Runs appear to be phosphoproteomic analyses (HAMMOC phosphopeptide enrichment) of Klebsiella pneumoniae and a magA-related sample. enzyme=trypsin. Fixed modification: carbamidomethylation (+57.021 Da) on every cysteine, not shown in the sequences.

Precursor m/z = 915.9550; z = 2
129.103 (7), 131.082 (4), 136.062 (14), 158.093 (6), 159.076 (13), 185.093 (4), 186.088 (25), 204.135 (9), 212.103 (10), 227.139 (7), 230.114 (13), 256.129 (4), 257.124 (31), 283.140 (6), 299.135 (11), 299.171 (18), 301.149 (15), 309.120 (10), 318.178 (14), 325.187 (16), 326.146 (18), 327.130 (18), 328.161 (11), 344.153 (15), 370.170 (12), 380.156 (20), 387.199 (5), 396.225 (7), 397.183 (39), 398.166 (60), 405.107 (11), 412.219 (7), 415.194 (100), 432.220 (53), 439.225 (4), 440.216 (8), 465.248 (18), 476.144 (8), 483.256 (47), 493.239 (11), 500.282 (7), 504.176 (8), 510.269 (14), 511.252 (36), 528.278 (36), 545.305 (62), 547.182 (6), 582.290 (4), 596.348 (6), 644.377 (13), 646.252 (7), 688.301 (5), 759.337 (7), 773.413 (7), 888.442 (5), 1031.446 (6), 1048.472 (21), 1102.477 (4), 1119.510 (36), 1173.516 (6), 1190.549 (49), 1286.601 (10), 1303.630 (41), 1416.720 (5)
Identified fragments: {"204.135": "y2+", "318.178": "y3+", "432.220": "y4+", "545.305": "y5+", "644.377": "y6+", "773.413": "y7+", "888.442": "y8+", "1048.472": "y9+", "1119.510": "y10+", "1190.549": "y11+", "1303.630": "y12+", "1416.720": "y13+", "159.076": "b2+", "230.114": "b3+", "344.153": "b4+", "415.194": "b5+", "528.278": "b6+", "1286.601": "b13+", "129.103": "y1-H2O+", "301.149": "y3-NH3+", "1031.446": "y9-NH3+", "1102.477": "y10-NH3+", "1173.516": "y11-NH3+", "212.103": "b3-H2O+", "326.146": "b4-H2O+", "327.130": "b4-NH3+", "397.183": "b5-H2O+", "398.166": "b5-NH3+", "510.269": "b6-H2O+", "511.252": "b6-NH3+", "131.082": "a2+", "387.199": "a5+", "500.282": "a6+", "158.093": "int(AN-CO)", "186.088": "int(AN)", "257.124": "int(AAN)", "299.171": "int(NAI)", "328.161": "int(AANA)", "405.107": "int(CDE)", "476.144": "int(ACDE)", "504.176": "int(CDEV)"}
Call: SAANAIIAACDEVLNNGK
Probability correct: 0.99
Theoretical neutral mass: 1829.8942 Da
Backbone bonds with an ion: 15 of 17
Neutral mass: 1829.895 Da